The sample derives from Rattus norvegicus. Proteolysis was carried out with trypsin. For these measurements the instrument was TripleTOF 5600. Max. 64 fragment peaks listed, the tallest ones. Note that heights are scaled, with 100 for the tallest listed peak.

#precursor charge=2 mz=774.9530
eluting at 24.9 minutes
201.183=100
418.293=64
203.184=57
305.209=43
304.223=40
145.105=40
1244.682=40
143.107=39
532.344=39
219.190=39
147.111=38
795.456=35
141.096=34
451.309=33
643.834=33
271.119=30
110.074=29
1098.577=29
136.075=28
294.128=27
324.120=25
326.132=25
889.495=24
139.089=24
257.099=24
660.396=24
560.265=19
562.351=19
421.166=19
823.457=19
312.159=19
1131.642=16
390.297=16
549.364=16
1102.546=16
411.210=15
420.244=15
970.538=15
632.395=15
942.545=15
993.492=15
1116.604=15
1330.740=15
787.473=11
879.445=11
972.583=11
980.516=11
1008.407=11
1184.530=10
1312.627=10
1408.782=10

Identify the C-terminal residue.
K (lysine).

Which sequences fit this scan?
[+304.2054]-LNQYFQK[+304.2054] [98%]

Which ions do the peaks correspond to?
imm Y: 136.075
tag ion: 305.209
a1: 390.297
b1: 418.293
y1: 451.309
b2: 532.344
y2-NH3: 562.351
a3: 632.395
b3: 660.396
b4: 823.457
y4: 889.495
b5: 970.538
b6: 1098.577

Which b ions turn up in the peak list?
b1, b2, b3, b4, b5 and b6.

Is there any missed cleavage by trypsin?
It has none.

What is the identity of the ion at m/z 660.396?
m/z 660.396 is due to b3, that is, the first 3 residues (LNQ), charge 1+.